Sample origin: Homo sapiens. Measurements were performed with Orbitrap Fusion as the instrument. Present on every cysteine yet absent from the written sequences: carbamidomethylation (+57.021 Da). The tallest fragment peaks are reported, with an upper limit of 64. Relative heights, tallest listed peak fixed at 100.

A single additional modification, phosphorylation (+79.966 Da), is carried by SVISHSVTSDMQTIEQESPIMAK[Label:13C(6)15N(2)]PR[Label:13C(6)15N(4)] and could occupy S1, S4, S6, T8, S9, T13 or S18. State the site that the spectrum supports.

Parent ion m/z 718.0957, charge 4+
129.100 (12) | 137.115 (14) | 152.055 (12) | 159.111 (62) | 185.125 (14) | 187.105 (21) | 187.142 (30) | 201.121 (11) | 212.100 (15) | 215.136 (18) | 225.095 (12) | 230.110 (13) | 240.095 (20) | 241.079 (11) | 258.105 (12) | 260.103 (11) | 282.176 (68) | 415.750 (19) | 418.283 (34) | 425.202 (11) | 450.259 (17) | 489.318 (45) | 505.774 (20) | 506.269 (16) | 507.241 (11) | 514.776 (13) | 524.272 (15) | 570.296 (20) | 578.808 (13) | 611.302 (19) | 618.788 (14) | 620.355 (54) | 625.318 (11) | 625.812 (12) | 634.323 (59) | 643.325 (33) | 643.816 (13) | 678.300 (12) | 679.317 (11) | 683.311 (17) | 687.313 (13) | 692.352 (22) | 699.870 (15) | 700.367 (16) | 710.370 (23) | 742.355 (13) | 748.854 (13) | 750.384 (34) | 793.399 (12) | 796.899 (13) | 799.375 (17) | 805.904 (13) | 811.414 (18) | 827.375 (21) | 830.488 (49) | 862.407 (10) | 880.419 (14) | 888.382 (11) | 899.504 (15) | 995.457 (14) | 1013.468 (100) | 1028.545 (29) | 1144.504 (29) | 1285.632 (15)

Ion(s) b13^2 at 687.313 and y12^2 at 748.854: match for S18, no match for T13. Placement on S18 fits y12^2 at 748.854, b10 at 1013.468 and b11 at 1144.504; placement on S9 does not. Evidence: b8 at 811.414, b10 at 1013.468 and b11 at 1144.504. Fits S18. Does not fit T8. The modified residue is S18: SVISHSVTSDMQTIEQES[Phospho]PIMAK[Label:13C(6)15N(2)]PR[Label:13C(6)15N(4)].

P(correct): 0.99
Fragment annotation: 1013.468 = b10, 282.176 = y2, 159.111 = a2, 620.355 = y5, 830.488 = y7, 489.318 = y4, 750.384 = y13-98^2, 418.283 = y3, 643.325 = y11-98^2, 187.142 = internal-TI-28, 1144.504 = b11, 1028.545 = y9-98, 710.370 = b7, 692.352 = b7-18, 187.105 = b2, 240.095 = internal-EQ-18, 415.750 = y7^2, 611.302 = b6, 215.136 = internal-TI, 811.414 = b8, 799.375 = y13^2, 450.259 = y8-98^2, 683.311 = y11-18^2, 506.269 = b5-18, 700.367 = y12-98^2+i, 212.100 = internal-QT-18, 899.504 = y8-98, 1285.632 = y11-98, 699.870 = y12-98^2, 524.272 = b5, 880.419 = b9-18, 995.457 = b10-18, 185.125 = y1, 618.788 = y10-18^2, 230.110 = internal-QT, 748.854 = y12^2, 578.808 = y10-98^2, 514.776 = y9-98^2, 643.816 = y11-98^2+i, 687.313 = b13^2, 258.105 = internal-EQ, 678.300 = b13-18^2, 793.399 = b8-18, 225.095 = internal-SH, 201.121 = internal-IS, 425.202 = internal-ISHS, 507.241 = b10^2, 260.103 = internal-MQ